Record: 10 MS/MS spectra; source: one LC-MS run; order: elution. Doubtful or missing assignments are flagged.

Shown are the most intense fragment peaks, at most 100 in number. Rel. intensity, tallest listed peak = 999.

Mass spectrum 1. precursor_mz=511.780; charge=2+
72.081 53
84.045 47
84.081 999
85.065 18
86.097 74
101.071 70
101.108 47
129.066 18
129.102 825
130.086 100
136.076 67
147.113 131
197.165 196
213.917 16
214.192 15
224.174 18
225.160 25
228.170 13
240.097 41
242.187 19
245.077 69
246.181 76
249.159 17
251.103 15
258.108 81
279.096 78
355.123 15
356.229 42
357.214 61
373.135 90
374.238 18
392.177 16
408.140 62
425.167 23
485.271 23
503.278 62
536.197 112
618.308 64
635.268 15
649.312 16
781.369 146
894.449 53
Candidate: unidentified
Precursor neutral mass: 1021.545 Da

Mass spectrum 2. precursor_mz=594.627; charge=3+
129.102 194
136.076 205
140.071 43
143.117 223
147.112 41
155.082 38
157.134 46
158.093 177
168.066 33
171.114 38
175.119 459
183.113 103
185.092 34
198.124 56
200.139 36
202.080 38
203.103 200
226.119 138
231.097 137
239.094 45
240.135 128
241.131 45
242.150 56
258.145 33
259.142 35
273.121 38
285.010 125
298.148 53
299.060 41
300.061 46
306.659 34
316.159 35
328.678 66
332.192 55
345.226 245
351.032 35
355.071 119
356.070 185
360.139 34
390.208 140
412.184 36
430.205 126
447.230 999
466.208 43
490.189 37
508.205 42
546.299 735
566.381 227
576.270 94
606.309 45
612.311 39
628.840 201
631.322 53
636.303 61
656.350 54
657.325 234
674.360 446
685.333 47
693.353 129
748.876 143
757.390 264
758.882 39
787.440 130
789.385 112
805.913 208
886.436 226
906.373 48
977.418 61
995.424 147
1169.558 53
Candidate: TEEKN[Deamidated]GYTAIQVGGGTR [0.90]
Bonds covered: 8 of 16 | Source protein: Large ribosomal subunit protein uL3 (rplC, A0A1I7NCT9) | Position in protein: 40-56 | Precursor neutral mass: 1780.859 Da
Identified fragments: Imm-Y 136.076 | y1-NH3 158.093 | y1 175.119 | a2 203.103 | b2 231.097 | int EK-H2O 240.135 | int IQ 242.150 | int EK 258.145 | y2-NH3 259.142 | int GGGT 273.121 | y3-NH3 316.159 | y7-H2O++ 328.678 | b3 360.139 | y4 390.208 | y5-NH3 430.205 | y5 447.230 | y6 546.299 | y7-H2O 656.350 | y7-NH3 657.325 | y7 674.360 | y8 787.440 | b9-H2O 977.418 | b9 995.424

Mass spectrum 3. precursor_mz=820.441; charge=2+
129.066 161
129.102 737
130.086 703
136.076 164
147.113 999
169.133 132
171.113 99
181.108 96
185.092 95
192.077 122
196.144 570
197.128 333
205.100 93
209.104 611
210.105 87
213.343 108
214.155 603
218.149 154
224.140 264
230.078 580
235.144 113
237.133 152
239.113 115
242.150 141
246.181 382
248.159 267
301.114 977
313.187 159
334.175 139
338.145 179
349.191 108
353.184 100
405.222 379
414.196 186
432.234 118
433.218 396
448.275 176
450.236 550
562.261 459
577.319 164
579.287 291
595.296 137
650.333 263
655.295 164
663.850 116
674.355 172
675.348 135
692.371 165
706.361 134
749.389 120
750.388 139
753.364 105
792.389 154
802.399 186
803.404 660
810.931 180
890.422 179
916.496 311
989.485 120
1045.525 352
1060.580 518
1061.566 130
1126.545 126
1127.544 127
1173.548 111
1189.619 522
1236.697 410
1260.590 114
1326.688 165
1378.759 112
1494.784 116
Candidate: QIAHELQIEETTVK selected as M+1 [0.99]
Bonds covered: 10 of 13 | Source protein: LuxR family transcriptional regulator (HYPDE_38808, N0BG54) | Position in protein: 174-187 | Precursor neutral mass: 1638.867 Da (M+1 peak)
Identified fragments: y1-H2O 129.102 | y1-NH3 130.086 | y1 147.113 | int AH-CO 181.108 | int AH 209.104 | int AH 13C 210.105 | a2 214.155 | b2-H2O 224.140 | b2 242.150 | y2 246.181 | b3 313.187 | int AHE 338.145 | b4-H2O 432.234 | b4-NH3 433.218 | y4 448.275 | b5-NH3 562.261 | y5 577.319 | b5 579.287 | y11++ 663.850 | b6-H2O 674.355 | b6-NH3 675.348 | b6 692.371 | y6 706.361 | b7-NH3 803.404 | parent-H2O++ 810.931 | b8-NH3 916.496 | b9-NH3 1045.525 | y9 1060.580 | y10 1189.619 | y11 1326.688

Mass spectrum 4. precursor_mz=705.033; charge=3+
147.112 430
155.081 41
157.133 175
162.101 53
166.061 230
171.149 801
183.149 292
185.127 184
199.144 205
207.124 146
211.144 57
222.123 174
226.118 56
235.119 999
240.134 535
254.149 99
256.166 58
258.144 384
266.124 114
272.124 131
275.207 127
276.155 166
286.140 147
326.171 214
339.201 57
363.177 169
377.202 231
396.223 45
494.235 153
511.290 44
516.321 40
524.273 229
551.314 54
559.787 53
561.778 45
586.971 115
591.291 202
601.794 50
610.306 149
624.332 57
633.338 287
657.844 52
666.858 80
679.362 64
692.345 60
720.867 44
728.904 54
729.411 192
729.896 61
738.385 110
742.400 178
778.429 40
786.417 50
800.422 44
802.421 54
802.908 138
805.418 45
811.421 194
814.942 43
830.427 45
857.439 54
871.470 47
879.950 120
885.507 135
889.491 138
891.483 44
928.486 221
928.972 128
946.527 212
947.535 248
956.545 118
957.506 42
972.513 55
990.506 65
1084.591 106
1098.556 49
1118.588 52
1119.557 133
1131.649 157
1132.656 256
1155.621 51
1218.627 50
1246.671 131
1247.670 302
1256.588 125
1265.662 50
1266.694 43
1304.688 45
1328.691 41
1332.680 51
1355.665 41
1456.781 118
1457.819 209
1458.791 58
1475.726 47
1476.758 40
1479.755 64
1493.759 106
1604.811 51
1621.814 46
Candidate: EKPHQLDEKIET[Formyl]LFTEK [0.85]
Bonds covered: 11 of 16 | Source protein: Oligoendopeptidase F (SAMN04488557_0610, A0A1I7MWQ5) | Position in protein: 167-183 | Precursor neutral mass: 2112.077 Da
Identified fragments: y1 147.112 | b2-H2O 240.134 | b2 258.144 | y2 276.155 | int PHQ 363.177 | y3 377.202 | int HQLD 494.235 | y4 524.273 | y14+++ 586.971 | int PHQLD 591.291 | y10-H2O++ 624.332 | y10++ 633.338 | y12-H2O++ 738.385 | b13-H2O++ 786.417 | y13-H2O++ 802.421 | y13-NH3++ 802.908 | y13++ 811.421 | b7-H2O 830.427 | y14++ 879.950 | y15++ 928.486 | y8-H2O 990.506 | y9-H2O 1118.588 | b10 1218.627 | y10-H2O 1247.670 | y10 1265.662 | b12 1476.758 | y12 1493.759 | y13-NH3 1604.811 | y13 1621.814

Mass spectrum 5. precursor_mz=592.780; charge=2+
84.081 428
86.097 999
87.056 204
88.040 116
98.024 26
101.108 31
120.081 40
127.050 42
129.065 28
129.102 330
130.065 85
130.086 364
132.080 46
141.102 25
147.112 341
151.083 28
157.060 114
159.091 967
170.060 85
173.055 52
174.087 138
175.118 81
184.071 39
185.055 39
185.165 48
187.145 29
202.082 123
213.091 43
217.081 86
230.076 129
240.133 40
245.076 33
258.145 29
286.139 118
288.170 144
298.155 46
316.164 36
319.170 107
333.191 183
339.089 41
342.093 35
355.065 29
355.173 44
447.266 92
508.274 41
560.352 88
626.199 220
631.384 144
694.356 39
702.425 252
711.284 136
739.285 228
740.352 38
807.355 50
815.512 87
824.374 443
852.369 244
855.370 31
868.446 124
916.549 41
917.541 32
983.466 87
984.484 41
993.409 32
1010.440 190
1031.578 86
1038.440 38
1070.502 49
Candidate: NSDTGELLWK, carrying a sodium ion in place of a proton (+21.982 Da) at an undetermined site [0.90]
Source protein: Methanol dehydrogenase (Cytochrome) large subunit apoprotein (SAMN04488557_2193, A0A1I7NHC5) | Position in protein: 532-541 | Precursor neutral mass: 1183.545 Da
Identified fragments: Imm-K-NH3 84.081 | Imm-L/I 86.097 | a1 87.056 | Imm-K 101.108 | y1-H2O 129.102 | y1-NH3 130.086 | y1 147.112 | Imm-W 159.091 | a2 174.087 | b2-H2O 184.071 | b2-NH3 185.055 | b2 202.082 | y2-NH3 316.164 | y2 333.191 | b3 339.089 | b6 626.199 | a7 711.284 | b7 739.285 | a8 824.374 | b8 852.369 | y8 983.466 | b9 1038.440 | y9 1070.502

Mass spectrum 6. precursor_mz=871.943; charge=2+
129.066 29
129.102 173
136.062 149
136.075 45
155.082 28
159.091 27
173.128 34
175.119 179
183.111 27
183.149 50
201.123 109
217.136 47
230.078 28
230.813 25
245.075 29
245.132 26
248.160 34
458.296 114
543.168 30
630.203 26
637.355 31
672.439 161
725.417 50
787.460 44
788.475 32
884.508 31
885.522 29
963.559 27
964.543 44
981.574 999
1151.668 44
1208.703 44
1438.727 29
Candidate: SSEDDGGLPPDTILVAR selected as M+1 [0.90]
Bonds covered: 8 of 16 | Source protein: phosphoenolpyruvate--protein phosphotransferase (SAMN04488557_3643, A0A1I7NUA9) | Position in protein: 332-348 | Precursor neutral mass: 1741.871 Da (M+1 peak)
Identified fragments: y1 175.119 | int DGG 230.078 | int ED 245.075 | b7-H2O 630.203 | int PPDTIL 637.355 | y6 672.439 | y7 787.460 | y8 884.508 | y9-H2O 963.559 | y9-NH3 964.543 | y9 981.574 | y11 1151.668 | y12 1208.703 | y14 1438.727

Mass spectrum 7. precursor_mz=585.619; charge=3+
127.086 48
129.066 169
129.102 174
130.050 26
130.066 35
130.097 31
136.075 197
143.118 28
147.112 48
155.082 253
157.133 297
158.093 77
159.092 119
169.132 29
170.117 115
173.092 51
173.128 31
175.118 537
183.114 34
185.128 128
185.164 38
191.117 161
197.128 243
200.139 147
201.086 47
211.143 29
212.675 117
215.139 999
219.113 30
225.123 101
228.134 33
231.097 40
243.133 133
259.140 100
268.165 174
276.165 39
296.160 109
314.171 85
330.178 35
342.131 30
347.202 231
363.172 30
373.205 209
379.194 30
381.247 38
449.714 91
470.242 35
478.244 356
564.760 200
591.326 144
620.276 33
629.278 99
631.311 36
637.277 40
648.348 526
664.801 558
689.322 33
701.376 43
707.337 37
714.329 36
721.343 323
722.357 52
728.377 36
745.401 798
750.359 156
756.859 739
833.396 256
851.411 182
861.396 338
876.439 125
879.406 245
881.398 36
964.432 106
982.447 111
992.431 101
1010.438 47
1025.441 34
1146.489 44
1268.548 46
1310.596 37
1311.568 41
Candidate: EIAIAETEMPGLMATR + a sodium ion in place of a proton (+21.982 Da) (site open) [0.90]
Source protein: Adenosylhomocysteinase (ahcY, A0A1I7MV39) | Position in protein: 22-37 | Precursor neutral mass: 1753.835 Da
Identified fragments: int PG-CO 127.086 | int PG 155.082 | int IA-CO 157.133 | y1-NH3 158.093 | int AT 173.092 | y1 175.118 | int IA 185.128 | int AE 201.086 | a2 215.139 | b2-H2O 225.123 | int ET 231.097 | b2 243.133 | y2-NH3 259.140 | int PGL 268.165 | y2 276.165 | b3-H2O 296.160 | b3 314.171 | y3-NH3 330.178 | y3 347.202 | y7++ 373.205 | int PGLMA 470.242 | y4 478.244 | y10++ 564.760 | y5 591.326 | y11-H2O++ 620.276 | y11++ 629.278 | y6 648.348 | y12++ 664.801 | y13++ 721.343 | b7 728.377 | y7 745.401 | y14++ 756.859 | a8 851.411 | b8-H2O 861.396 | y8 876.439 | b8 879.406 | a9 982.447 | b9-H2O 992.431 | b9 1010.438 | y12-H2O 1310.596 | y12-NH3 1311.568

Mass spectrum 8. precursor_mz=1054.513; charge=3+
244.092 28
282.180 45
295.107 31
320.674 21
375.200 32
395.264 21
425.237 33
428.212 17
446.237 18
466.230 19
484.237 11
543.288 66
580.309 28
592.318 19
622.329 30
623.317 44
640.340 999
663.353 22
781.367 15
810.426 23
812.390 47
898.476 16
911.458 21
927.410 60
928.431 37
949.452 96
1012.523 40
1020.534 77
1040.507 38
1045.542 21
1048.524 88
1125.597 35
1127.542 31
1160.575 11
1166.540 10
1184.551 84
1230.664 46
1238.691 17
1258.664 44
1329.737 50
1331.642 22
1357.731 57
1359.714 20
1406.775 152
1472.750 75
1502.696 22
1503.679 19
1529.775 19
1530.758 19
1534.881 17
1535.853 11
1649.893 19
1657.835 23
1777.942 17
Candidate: LAQDFSMRVPLVDGQGNFGSIDGDPPAAER selected as M+2 [0.95]
Bonds covered: 18 of 29 | Source protein: DNA gyrase subunit A (gyrA, N0BD35) | Position in protein: 127-156 | Precursor neutral mass: 3160.517 Da (M+2 peak)
Identified fragments: int QD 244.092 | y6++ 320.674 | y3 375.200 | int PLVD 425.237 | b4 428.212 | y4 446.237 | b8-H2O++ 466.230 | y5 543.288 | y6-H2O 622.329 | y6-NH3 623.317 | y6 640.340 | y8 812.390 | y9 927.410 | b8 949.452 | a9 1020.534 | y10 1040.507 | b9 1048.524 | y11 1127.542 | y12-H2O 1166.540 | y12 1184.551 | a11 1230.664 | b11 1258.664 | a12 1329.737 | y13 1331.642 | b12 1357.731 | b13 1472.750 | y15 1502.696 | b14 1529.775 | b15 1657.835

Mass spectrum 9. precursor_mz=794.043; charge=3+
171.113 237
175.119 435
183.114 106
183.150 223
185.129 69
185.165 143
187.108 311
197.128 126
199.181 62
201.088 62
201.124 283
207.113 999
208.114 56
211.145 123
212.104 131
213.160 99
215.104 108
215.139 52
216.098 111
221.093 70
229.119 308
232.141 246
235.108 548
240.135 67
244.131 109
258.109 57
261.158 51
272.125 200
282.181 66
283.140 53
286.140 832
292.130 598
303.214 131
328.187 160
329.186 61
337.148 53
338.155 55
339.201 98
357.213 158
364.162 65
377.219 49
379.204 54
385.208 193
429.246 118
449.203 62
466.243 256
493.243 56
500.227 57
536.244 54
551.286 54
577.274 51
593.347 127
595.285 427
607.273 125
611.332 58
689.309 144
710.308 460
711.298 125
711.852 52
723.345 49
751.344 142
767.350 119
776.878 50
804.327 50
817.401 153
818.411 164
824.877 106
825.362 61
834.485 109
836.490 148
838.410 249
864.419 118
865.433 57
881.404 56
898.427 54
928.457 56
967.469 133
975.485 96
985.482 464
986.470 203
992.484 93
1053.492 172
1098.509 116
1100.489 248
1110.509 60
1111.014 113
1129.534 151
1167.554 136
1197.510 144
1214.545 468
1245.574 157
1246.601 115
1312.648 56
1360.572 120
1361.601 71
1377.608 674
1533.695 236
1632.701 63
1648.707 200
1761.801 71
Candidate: unassigned
Precursor neutral mass: 2379.107 Da

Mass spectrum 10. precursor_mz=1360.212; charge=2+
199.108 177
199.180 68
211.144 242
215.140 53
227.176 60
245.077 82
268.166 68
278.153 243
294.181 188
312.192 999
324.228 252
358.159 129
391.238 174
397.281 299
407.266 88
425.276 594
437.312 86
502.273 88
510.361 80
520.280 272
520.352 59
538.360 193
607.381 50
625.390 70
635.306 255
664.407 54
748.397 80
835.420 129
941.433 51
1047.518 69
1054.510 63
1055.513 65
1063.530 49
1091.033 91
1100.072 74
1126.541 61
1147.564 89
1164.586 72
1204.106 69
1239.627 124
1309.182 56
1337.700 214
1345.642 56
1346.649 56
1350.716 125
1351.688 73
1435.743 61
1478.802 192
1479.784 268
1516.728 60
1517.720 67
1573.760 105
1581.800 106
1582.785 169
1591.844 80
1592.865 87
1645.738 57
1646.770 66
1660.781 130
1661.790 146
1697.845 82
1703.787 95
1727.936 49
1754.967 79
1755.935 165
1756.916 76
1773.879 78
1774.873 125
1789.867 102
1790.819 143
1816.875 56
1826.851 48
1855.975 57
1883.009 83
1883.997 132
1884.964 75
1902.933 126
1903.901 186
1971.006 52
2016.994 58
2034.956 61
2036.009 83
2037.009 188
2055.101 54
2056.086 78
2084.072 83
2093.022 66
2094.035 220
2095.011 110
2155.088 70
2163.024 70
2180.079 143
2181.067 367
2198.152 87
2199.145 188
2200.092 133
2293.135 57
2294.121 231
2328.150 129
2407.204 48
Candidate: TPLIISGPLEDRADLYQQ[Deamidated]IDALM[Oxidation]K selected as M+2 [0.70] or TPLIISGPLEDRADLYQ[Deamidated]QIDALM[Oxidation]K selected as M+2 [0.05]
Precursor neutral mass: 2718.409 Da (M+2 peak)
Identified fragments for the leading candidate: b2 199.108 | int GPL 268.166 | b3-H2O 294.181 | b3 312.192 | int PLI 324.228 | int LED 358.159 | a4 397.281 | b4-H2O 407.266 | b4 425.276 | int PLII 437.312 | a5 510.361 | b5-H2O 520.352 | b5 538.360 | b6-H2O 607.381 | b6 625.390 | b7-H2O 664.407 | y7 835.420 | y9 1126.541 | b21-NH3++ 1147.564 | b22-NH3++ 1204.106 | y10 1239.627 | parent-NH3++ 1350.716 | b14 1478.802 | y13 1581.800 | b15 1591.844 | b16 1754.967 | b17 1883.009 | b17 13C 1883.997 | y17 2036.009 | y17 13C 2037.009 | y18 2093.022 | y18 13C 2094.035 | y19-NH3 2163.024 | y19 2180.079 | y19 13C 2181.067 | y20 2293.135 | b21-NH3 2294.121 | b22-NH3 2407.204

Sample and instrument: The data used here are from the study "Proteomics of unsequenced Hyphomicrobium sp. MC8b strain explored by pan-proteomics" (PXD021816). The sample originates from Hyphomicrobium sp. MC8b. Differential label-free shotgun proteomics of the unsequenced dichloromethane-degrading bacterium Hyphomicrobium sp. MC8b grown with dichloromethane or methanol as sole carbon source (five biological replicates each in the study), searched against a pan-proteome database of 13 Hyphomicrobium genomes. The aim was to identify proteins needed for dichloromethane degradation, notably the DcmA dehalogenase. Recorded for this sample: strain: MC8b; material: cells; medium: mineral minimal medium; time: exponential phase; genome: PRJEB40967. Proteins were cut into peptides with trypsin. Acquisition instrument: Q Exactive HF.